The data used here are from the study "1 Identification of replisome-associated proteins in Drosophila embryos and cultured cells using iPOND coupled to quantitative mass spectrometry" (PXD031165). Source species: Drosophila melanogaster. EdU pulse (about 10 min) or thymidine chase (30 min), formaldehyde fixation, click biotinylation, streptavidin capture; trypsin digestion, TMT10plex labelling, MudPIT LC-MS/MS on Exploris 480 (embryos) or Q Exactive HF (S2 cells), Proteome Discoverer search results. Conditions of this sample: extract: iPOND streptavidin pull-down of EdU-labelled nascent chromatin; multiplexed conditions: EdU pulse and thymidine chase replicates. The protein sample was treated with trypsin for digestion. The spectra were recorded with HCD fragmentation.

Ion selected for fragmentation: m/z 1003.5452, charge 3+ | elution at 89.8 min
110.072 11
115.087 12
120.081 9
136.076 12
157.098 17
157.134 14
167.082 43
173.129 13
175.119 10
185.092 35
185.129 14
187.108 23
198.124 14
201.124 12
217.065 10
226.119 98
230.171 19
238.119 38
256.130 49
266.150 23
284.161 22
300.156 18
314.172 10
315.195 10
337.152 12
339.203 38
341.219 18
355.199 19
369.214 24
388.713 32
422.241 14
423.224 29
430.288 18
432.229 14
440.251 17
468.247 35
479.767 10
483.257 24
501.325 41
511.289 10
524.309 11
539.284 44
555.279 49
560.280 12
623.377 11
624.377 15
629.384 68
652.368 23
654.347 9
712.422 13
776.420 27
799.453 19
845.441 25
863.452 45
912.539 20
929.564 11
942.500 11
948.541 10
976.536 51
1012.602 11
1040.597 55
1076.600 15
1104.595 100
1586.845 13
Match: [TMT6plex]-SLAQM[Oxidation]SLQPSVAQPQIEAIPSALADVV
Posterior probability: 0.90
PTMs: a TMT 6/10/11-plex tag on the N-terminus and oxidation on M5
Precursor mass error: +1.2 ppm
Intensity explained: 62%
Cleavages seen: 8 of 26
From protein: DNA polymerase alpha catalytic subunit (PolA1, P26019)
Location: 1462-1488
Observed mass: 3007.614 Da
Residues whose order the peaks leave open: S1-L2, P9-Q13, P14-V27
Marked peaks:
b(2) +[TMT6plex]-SL 430.288
b(3) +A 501.325
b(4) +Q 629.384
b(5) +M[Oxidation] 776.420
b(6) +S 863.452
b(7) +L 976.536
b(8) +Q 1104.595
b(13) 1586.845
y(3)-H2O 314.172
b(5)-CH4SO 712.422
b(6)-CH4SO 799.453
b(6)-H2O 845.441
b(7)-CH4SO 912.539
b(8)-CH4SO 1040.597
a(7) 948.541
a(8) 1076.600
internal PSA-H2O 238.119
internal PSA 256.130
internal PSV-H2O 266.150
internal PSV 284.161
internal LAD 300.156
internal LQP 339.203
internal PSVA 355.199
internal AIPS 369.214
internal PSALA 440.251
internal PQIE 468.247
internal PSVAQ 483.257
internal PQIEA 539.284
internal PSALAD 555.279
internal PQIEAI 652.368
cleaved tag 230.171